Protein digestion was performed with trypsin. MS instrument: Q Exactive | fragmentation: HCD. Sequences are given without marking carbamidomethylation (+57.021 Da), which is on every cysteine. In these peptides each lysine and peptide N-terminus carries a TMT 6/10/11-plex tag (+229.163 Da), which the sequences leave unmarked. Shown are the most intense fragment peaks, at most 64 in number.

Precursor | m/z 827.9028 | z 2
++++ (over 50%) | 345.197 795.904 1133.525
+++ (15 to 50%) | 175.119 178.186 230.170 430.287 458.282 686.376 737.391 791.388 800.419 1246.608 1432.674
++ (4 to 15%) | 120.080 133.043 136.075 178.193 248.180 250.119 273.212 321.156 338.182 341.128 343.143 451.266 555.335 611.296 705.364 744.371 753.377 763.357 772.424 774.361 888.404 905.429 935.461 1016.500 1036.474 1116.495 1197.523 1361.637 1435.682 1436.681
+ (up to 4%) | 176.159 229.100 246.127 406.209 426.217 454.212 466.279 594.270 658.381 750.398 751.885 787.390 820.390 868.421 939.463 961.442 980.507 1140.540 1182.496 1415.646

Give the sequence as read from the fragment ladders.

The neutral mass is 1653.791 Da for the 2+ precursor at m/z 827.9028.

y fragments, read from the C-terminus, starting with one water and one proton (19.018):
y1 175.119: +156.101 = R
y2 338.182: +163.063 = Y
y3 451.266: +113.084 = L/I
y4 611.296: +160.030 = C(+57.02)
y 1197.523: +586.227 = a gap, not read here
The whole peptide (MH+) lies 457.28 above the last y ion, matching tentatively D + L/I, or E + V, or M + P, after taking off the terminal +229.16, order unknown

b series, N-terminal residue first, counted from a proton (1.007):
b1 345.197: +344.190 = D with the terminal +229.16
b2 458.282: +113.085 = L/I
b3 555.335: +97.053 = P
b4 686.376: +131.041 = M
b5 800.419: +114.043 = N

The complement of y 611.296 lies 244.09 from b 800.419: tentatively M(+15.99) + P, order unknown

Partial sequence: DLPMN[244.09 Da]CLYR. L is written for L/I.

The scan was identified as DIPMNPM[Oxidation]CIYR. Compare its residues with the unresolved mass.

PM[Oxidation] weighs 244.088, for the gap of 244.09.
Whole peptide: calculated 1653.788 Da, measured 1653.791.

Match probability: 0.99
Assigned peaks:
| m/z | ion |
|---|---|
| 133.043 | imm C(cam) |
| 136.075 | imm Y |
| 175.119 | y(1) |
| 230.170 | tag ion |
| 321.156 | y(2)-17 |
| 338.182 | y(2) |
| 343.143 | internal PMN |
| 345.197 | b(1) |
| 430.287 | a(2) |
| 451.266 | y(3) |
| 458.282 | b(2) |
| 555.335 | b(3) |
| 594.270 | y(4)-17 |
| 611.296 | y(4) |
| 658.381 | a(4) |
| 686.376 | b(4) |
| 772.424 | a(5) |
| 791.388 | y(6)-64 |
| 795.904 | precursor-64^2 |
| 800.419 | b(5) |
| 905.429 | y(7)-64 |
| 980.507 | b(7)-64 |
| 1036.474 | y(8)-64 |
| 1133.525 | y(9)-64 |
| 1140.540 | b(8)-64 |
| 1197.523 | y(9) |
| 1246.608 | y(10)-64 |